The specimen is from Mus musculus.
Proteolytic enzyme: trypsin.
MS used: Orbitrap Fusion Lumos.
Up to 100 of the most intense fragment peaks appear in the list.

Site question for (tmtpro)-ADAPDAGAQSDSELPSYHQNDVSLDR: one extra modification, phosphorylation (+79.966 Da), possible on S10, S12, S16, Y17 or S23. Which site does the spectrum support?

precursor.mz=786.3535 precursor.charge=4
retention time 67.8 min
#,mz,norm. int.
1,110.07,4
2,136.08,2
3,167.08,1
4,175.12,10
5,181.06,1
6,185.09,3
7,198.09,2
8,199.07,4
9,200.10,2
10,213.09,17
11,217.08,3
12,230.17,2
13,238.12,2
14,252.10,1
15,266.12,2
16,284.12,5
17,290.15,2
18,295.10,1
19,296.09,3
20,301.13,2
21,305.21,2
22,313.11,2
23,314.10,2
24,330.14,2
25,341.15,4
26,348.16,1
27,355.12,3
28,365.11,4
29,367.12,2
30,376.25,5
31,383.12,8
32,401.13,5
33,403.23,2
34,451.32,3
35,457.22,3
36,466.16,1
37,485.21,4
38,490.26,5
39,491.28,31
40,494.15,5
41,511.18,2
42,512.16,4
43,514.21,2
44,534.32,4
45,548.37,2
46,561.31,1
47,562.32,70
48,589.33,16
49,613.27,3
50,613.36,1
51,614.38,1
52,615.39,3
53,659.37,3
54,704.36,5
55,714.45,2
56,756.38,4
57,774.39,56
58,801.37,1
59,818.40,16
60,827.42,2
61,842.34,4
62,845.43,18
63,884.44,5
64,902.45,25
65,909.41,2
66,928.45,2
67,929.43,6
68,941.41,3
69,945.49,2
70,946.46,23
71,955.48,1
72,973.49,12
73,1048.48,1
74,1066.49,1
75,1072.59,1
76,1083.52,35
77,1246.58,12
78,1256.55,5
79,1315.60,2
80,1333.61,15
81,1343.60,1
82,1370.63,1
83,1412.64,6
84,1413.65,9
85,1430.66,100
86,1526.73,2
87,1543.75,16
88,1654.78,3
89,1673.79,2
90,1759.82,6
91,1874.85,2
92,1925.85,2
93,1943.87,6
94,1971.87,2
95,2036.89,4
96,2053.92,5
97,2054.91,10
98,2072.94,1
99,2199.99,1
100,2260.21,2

Evidence: y15 at 1759.82 and y16 at 1874.85. Fits S10. Does not fit S12. Evidence: y11 at 1333.61, y12 at 1430.66 and y13 at 1543.75. Fits S10. Does not fit S16. The fragment evidence, y11 at 1333.61, y12 at 1430.66 and y13 at 1543.75, agrees with S10 but not with Y17. The site is S10, that is, (tmtpro)-ADAPDAGAQS(ph)DSELPSYHQNDVSLDR.

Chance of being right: 95%
Marked peaks:
1430.66  y12
562.32  b3
774.39  b5
1083.52  y9
491.28  b2
902.45  b7
946.46  y8
845.43  b6
213.09  int. PD
1543.75  y13
589.33  y5
818.40  y7
1333.61  y11
973.49  b8
1246.58  y10
175.12  y1
1413.65  y12-NH3
1943.87  y17-H3PO4
929.43  y8-NH3
1412.64  y12-H2O
1759.82  y15
284.12  int. DAP
490.26  y4
376.25  b1
884.44  b7-H2O
704.36  y6
110.07  Imm-H
756.38  b5-H2O
534.32  a3
199.07  int. SE-H2O
485.21  int. PSYH
341.15  int. PDAG
613.27  int. PSYHQ
217.08  int. SE
659.37  b4
185.09  int. PS
1654.78  y14-H2O
136.08  Imm-Y
928.45  y8-H2O
1874.85  y16
1315.60  y11-H2O
200.10  int. AQ
945.49  a8
330.14  int. PSY-H2O
301.13  int. YH
305.21  tag ion
403.23  y3
827.42  b6-H2O
290.15  y2
266.12  int. HQ
1526.73  y13-NH3
348.16  int. PSY
801.37  y7-NH3
1066.49  y9-NH3
2199.99  y20-H3PO4
955.48  b8-H2O
167.08  int. PS-H2O